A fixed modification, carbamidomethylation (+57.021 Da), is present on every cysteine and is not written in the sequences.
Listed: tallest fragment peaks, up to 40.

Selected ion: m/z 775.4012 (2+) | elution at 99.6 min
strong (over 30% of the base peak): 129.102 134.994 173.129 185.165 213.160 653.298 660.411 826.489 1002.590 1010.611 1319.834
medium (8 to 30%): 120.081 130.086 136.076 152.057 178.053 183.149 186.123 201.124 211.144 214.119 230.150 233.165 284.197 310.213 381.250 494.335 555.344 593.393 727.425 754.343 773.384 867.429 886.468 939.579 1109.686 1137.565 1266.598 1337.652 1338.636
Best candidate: VIAEGNVITPDMYK
Confidence: probable, 90%
Modifications: none
Elemental formula: C69H112N16O22S
Theoretical neutral mass: 1548.7858 Da
Share of listed intensity explained: 32%
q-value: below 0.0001
Source protein: Putative N-acetylmannosamine-6-phosphate 2-epimerase (nanE, P65516)
Order not shown by the fragments: V1-I2, G5-V7, P10-K14
Assignments: 129.102 y1-18 | 130.086 y1-17 | 136.076 imm Y | 185.165 a2 | 213.160 b2 | 284.197 b3 | 653.298 y5 | 754.343 y6 | 867.429 y7 | 1137.565 y10 | 1266.598 y11 | 1337.652 y12
Likely interfering peptide: TKPIVAIVGRPNVGK/2 at m/z 774.98, with 230.150 b2 | 727.425 y7 | 826.489 y8 | 939.579 y9 | 1010.611 y10 | 1109.686 y11

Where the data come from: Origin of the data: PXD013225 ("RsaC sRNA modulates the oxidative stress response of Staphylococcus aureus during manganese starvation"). Derived from Staphylococcus aureus. The sample: material: cytoplasmic proteins; method: label-free nanoLC-MS/MS. The digest was prepared with trypsin.